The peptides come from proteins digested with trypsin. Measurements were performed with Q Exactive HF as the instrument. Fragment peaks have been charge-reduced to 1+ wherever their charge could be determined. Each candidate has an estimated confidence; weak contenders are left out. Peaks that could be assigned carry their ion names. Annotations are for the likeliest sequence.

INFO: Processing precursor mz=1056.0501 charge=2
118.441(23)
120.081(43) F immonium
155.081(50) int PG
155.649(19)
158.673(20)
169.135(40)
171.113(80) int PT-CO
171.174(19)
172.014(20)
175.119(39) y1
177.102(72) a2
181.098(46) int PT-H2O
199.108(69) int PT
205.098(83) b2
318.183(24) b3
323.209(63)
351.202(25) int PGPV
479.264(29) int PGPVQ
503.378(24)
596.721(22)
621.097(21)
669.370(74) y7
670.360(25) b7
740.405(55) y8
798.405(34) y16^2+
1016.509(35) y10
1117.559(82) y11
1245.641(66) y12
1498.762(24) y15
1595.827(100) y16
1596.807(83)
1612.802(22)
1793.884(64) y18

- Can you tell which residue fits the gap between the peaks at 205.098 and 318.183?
  Here the gap is 113.085, a match for leucine or isoleucine (L/I) with its residue mass of 113.084.

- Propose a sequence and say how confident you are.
  * GFLPTPGPVQTFEAPSGPGVR (confidence 99%)

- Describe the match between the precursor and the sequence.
  Using the theoretical m/z of 1056.0496, one obtains an error of +0.4 ppm.